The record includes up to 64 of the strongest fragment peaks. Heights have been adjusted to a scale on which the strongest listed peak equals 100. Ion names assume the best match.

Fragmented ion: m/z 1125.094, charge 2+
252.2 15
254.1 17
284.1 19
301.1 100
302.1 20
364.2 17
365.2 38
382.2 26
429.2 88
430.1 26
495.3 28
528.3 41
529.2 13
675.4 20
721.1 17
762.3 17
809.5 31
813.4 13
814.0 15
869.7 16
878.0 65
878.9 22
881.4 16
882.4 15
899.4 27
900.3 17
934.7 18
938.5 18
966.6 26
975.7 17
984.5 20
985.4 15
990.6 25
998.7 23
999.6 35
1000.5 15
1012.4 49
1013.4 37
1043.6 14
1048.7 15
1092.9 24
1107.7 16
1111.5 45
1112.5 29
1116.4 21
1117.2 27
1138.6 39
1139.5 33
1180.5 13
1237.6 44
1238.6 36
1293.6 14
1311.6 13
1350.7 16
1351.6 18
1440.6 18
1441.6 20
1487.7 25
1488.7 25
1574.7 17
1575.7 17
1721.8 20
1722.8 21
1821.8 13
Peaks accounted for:
301.1 → b2
429.2 → b3
878.0 → b15^2
1012.4 → b8
1111.5 → b9
1237.6 → y11
528.3 → b4
1138.6 → y10
365.2 → y3-NH3
1013.4 → b8 isotope
1238.6 → y11 isotope
1139.5 → y10 isotope
809.5 → y7
1112.5 → b9 isotope
495.3 → y4
899.4 → b7
430.1 → b3 isotope
382.2 → y3
1487.7 → y13
1488.7 → y13 isotope
998.7 → b17^2
1722.8 → y15 isotope
1116.4 → precursor-H2O^2
984.5 → a8
675.4 → b5
1441.6 → b12 isotope
1721.8 → y15
284.1 → b2-NH3
934.7 → b16^2
1440.6 → b12
938.5 → y8
900.3 → b7 isotope
254.1 → y2
1574.7 → y14
1575.7 → y14 isotope
364.2 → y3-H2O
762.3 → b6
721.1 → b12^2
881.4 → b7-H2O
1350.7 → y12
1293.6 → b11-H2O
1043.6 → y18^2
813.4 → b14^2
1311.6 → b11
529.2 → b4 isotope
1180.5 → b10-H2O
Best match: YHQVFSHIVSLEGQEIQVK[+8.0142]
Match probability: 0.99
Could also be: none in contention
Modified residues: a heavy SILAC label on K19
Elemental formula: C96[13C]6H157N25[15N]2O30
Theoretical neutral mass: 2248.1732 Da
Explained intensity: 79%
Backbone bonds with an ion: 15 of 18
Source protein: Zinc finger CCHC domain-containing protein 8 (ZCCHC8, Q6NZY4)
Position in protein: 203-221
Taxon: Homo sapiens
Precursor neutral mass: 2248.173 Da
Stretches of unproven order: S10-L11, G13-Q14, V18-K19

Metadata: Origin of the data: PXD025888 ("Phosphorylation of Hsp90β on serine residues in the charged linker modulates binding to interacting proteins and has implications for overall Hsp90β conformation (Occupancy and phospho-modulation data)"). Taxonomy: Homo sapiens. Instrument of acquisition: Orbitrap Fusion. Expect fragment mass errors of up to 0.5 m/z.